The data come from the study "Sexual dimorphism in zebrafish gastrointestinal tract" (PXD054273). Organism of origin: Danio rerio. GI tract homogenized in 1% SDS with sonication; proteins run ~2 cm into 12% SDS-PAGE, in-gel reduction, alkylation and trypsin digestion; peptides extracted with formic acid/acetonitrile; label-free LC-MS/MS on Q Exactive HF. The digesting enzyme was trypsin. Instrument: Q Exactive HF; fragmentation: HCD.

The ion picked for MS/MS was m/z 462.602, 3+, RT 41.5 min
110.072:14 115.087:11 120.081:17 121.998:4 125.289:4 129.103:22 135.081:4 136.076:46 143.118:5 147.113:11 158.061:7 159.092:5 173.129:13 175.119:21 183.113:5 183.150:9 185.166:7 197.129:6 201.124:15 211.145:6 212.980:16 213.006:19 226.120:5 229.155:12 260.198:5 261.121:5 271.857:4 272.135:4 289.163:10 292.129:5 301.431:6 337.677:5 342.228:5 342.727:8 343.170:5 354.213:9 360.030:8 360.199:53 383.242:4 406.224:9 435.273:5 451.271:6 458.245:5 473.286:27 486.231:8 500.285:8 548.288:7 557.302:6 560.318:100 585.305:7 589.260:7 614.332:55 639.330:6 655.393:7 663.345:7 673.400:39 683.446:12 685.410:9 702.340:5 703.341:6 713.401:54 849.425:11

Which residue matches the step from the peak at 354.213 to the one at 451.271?
Gap: 97.058 | Match: proline (P) | Residue mass: 97.053

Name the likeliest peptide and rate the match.
KPGAPYVLSLANR [99%]

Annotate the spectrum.
imm. Y at 136.076, int LS-CO at 173.129, y1 at 175.119, int LS-H2O at 183.113, int LS at 201.124, int PGA at 226.120, y2-NH3 at 272.135, y2 at 289.163, y3-NH3 at 343.170, b4 at 354.213, y3 at 360.199, b5 at 451.271, y4 at 473.286, y5 at 560.318, int PGAPYV at 585.305, b6 at 614.332, y6-H2O at 655.393, y6 at 673.400, a7 at 685.410, b7 at 713.401

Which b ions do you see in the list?
b4, b5, b6 and b7.